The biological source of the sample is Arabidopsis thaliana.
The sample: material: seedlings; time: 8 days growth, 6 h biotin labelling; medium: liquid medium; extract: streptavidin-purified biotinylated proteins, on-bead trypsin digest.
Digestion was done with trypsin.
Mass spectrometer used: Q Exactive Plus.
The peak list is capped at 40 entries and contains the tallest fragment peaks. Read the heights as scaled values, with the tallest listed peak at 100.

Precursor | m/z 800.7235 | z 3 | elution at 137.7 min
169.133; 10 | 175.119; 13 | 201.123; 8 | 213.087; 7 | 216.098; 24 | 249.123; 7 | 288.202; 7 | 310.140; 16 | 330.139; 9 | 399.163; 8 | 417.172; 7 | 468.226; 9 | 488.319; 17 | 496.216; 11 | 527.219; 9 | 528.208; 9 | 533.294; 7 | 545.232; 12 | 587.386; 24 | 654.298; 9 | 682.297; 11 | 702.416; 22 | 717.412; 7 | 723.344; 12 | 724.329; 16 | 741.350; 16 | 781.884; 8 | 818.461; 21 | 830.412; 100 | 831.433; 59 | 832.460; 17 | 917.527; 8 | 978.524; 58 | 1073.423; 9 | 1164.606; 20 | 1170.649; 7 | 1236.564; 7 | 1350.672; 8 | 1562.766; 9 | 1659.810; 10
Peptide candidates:
#1 NTNSQPVPPDWWFEDVSILR - firm
Mods: none
Intensity explained: 74%
Bonds covered: 14 of 19
Peak identities: y1 (175.119), int(SI) (201.123), int(PD) (213.087), b2 (216.098), y2 (288.202), int(PPD) (310.140), b3 (330.139), b4-H2O (399.163), b4 (417.172), y4 (488.319), int(PPDW) (496.216), b5-H2O (527.219), b5-NH3 (528.208), b5 (545.232), y5 (587.386), int(PPDWW) (682.297), y6 (702.416), b7-H2O (723.344), b7-NH3 (724.329), b7 (741.350), y12^2 (781.884), y13^2 (830.412), y8 (978.524), y9 (1164.606), b11 (1236.564), y10 (1350.672), y12 (1562.766), y13 (1659.810)
Probable co-eluting peptide: FTEIDKLVSYGTEVTAIVETGK, charge 3, m/z 800.76; its peaks: b2 (249.123), y5 (533.294), y7 (717.412), y8 (818.461), y9 (917.527)